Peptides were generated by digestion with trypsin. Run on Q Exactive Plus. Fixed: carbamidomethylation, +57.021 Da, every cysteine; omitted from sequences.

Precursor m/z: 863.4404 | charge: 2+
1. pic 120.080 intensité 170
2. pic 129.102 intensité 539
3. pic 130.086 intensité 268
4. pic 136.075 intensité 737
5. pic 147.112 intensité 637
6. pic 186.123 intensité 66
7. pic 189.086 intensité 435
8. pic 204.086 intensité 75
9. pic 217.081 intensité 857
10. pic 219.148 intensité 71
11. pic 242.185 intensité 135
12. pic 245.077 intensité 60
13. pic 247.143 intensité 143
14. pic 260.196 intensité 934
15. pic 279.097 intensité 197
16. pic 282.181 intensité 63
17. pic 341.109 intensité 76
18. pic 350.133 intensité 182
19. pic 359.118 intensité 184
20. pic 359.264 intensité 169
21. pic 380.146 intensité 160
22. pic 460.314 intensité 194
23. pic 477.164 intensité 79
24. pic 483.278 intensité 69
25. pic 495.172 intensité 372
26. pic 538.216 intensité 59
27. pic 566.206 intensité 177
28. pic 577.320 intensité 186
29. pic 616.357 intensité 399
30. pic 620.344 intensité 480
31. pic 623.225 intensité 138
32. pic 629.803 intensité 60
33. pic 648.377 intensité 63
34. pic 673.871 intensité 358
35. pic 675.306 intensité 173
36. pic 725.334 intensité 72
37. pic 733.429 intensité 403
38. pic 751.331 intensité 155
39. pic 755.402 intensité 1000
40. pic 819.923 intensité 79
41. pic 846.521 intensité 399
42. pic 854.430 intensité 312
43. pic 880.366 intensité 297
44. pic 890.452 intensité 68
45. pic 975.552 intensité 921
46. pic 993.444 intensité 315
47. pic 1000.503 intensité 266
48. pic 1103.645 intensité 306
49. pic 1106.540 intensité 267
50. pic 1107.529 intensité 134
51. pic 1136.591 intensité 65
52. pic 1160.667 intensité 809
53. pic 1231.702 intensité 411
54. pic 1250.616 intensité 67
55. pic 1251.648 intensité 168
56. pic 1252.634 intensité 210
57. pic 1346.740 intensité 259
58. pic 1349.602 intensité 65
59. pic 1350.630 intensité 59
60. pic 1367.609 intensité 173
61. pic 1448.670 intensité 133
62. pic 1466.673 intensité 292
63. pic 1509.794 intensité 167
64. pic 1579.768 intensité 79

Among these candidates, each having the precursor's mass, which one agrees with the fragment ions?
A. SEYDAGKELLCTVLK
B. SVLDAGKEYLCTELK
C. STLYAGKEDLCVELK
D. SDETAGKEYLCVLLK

Best fit: A
Ion matches (b and y): 29 for A, 5 for B, 6 for C and 5 for D.

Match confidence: 99%
Fragment matches: y13(2+) 755.402, y2 260.196, y8 975.552, b2 217.081, y10 1160.667, Imm-Y 136.075, y1 147.112, y1-H2O 129.102, y5 620.344, a2 189.086, y11 1231.702, y6 733.429, y11(2+) 616.357, y7 846.521, b4 495.172, y12(2+) 673.871, b9 993.444, prec-H2O(2+) 854.430, y9 1103.645, b8 880.366, b13 1466.673, y1-NH3 130.086, b10 1106.540, y12 1346.740, int YD 279.097, y4 460.314, int YDA 350.133, b5 566.206, b12-H2O(2+) 675.306, b12 1367.609, y3 359.264, y13 1509.794, b3 380.146, b7 751.331, b6 623.225, y2-H2O 242.185, b13-H2O 1448.670, b4-H2O 477.164, y14(2+) 819.923, b14 1579.768, b13-NH3(2+) 725.334, int GK 186.123, b12-H2O 1349.602, a5 538.216